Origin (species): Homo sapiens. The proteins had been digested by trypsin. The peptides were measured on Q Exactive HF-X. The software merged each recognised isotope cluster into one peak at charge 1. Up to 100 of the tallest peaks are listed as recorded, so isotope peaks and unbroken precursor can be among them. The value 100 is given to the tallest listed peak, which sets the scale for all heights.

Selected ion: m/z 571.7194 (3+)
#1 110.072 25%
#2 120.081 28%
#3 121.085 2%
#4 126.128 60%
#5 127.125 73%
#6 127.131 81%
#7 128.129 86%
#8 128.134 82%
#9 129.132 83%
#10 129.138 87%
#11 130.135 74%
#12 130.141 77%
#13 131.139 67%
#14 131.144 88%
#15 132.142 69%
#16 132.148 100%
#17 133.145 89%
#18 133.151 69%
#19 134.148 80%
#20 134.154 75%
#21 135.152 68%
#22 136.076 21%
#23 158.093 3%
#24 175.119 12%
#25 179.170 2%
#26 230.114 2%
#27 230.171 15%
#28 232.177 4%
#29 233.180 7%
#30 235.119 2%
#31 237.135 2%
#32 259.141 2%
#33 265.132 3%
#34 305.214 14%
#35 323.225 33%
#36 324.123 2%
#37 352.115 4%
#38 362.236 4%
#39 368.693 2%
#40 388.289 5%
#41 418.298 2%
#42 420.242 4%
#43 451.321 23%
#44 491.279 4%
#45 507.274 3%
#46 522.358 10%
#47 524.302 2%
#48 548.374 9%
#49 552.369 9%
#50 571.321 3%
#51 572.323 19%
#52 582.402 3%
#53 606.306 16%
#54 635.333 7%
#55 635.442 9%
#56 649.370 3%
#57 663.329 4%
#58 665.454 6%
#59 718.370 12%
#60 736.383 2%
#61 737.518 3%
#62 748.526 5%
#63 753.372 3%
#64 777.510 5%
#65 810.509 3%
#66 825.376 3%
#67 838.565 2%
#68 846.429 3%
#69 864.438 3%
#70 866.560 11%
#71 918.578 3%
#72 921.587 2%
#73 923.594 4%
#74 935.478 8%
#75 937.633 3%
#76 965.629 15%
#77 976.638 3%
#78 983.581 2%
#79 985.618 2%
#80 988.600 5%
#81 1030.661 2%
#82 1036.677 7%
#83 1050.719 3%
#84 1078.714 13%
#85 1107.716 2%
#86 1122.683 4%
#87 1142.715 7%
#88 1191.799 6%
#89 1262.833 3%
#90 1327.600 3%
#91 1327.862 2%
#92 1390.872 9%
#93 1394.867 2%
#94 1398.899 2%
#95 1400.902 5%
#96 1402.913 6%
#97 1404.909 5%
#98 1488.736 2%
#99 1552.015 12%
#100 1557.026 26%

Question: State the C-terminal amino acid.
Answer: K = lysine.

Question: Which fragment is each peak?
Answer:
451.321: y1
522.358: y2
635.442: y3
748.526: y4
976.638: y6
737.518: b1
866.560: b2
965.629: b3
1078.714: b4
1191.799: b5
1262.833: b6
838.565: a2
937.633: a3
1050.719: a4
305.214: cleaved tag
126.128: reporter
127.125: reporter
127.131: reporter
128.129: reporter
128.134: reporter
129.132: reporter
129.138: reporter
130.135: reporter
130.141: reporter
131.139: reporter
131.144: reporter
132.142: reporter
132.148: reporter
133.145: reporter
133.151: reporter
134.148: reporter
134.154: reporter
135.152: reporter

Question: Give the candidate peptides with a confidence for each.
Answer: [TMTpro]-K[TMTpro]EVIIAK[TMTpro]
Confidence: very high

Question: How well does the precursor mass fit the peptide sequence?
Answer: Error -1.1 ppm vs. calculated m/z 571.7200.

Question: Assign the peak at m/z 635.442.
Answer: At m/z 635.442: y3, corresponding to the last 3 residues (IAK), charge 1+.